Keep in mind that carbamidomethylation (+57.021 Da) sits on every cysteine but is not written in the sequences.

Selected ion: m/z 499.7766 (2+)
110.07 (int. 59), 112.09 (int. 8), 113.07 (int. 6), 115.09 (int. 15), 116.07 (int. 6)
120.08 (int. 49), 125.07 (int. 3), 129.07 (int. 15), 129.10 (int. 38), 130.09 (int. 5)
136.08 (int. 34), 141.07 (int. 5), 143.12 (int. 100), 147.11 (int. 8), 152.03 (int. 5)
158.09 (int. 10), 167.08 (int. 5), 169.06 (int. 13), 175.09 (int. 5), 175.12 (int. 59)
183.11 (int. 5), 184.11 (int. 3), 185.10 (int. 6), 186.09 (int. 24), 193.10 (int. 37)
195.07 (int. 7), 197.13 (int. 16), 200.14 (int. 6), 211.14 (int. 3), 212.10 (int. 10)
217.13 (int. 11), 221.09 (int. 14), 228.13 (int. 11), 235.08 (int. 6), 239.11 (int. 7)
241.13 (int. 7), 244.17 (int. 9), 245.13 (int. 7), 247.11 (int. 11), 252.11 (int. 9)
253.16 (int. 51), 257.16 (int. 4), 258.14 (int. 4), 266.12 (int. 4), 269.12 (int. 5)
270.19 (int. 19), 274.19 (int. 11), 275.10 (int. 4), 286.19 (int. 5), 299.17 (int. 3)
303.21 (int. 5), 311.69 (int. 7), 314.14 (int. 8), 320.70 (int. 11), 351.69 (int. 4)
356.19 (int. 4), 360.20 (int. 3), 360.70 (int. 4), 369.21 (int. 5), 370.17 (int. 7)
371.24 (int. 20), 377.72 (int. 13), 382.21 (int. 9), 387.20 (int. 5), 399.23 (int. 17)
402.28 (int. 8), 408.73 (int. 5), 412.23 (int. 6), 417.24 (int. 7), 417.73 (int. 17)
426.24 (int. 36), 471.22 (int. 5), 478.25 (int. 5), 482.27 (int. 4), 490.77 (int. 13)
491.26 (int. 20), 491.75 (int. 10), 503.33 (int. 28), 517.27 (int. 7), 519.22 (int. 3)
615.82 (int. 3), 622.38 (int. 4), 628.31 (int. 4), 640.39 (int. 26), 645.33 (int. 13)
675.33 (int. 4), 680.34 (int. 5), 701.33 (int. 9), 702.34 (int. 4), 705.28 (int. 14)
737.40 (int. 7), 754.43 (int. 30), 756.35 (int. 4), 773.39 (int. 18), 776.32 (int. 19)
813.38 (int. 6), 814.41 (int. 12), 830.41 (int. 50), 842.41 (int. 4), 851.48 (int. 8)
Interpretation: FPNHTVKR
Confidence: secure
Modifications: none
Elemental formula: C45H71N15O11
Monoisotopic mass: 997.5457 Da
Precursor error: -7.1 ppm
Intensity explained: 35%
Cleavages seen: 7 of 7
Protein's organism: Homo sapiens
Precursor neutral mass: 997.539 Da
Specificity: one end was not made by the enzyme
Order taken from the database: none
Marked peaks:
110.07 imm(H)
112.09 imm(R-NH3)
120.08 imm(F)
158.09 y1-NH3
175.12 y1
217.13 a2
245.13 b2
286.19 y2-NH3
303.21 y2
311.69 y5-H2O^2
320.70 y5^2
369.21 y6-NH3^2
377.72 y6^2
402.28 y3
417.24 y7-H2O^2
417.73 y7-NH3^2
426.24 y7^2
490.77 precursor-H2O^2
491.26 precursor-NH3^2
503.33 y4
622.38 y5-H2O
640.39 y5
737.40 y6-NH3
754.43 y6
851.48 y7

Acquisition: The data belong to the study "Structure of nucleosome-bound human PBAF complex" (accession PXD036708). The biological source of the sample is Homo sapiens. Conditions of this sample: strain: Expi293F; material: purified recombinant PBAF complex bound to acetylated nucleosome; treatment: DSS cross-linking with ADP-BeF3. The enzyme used for digestion was trypsin. These are HCD spectra acquired on Q Exactive.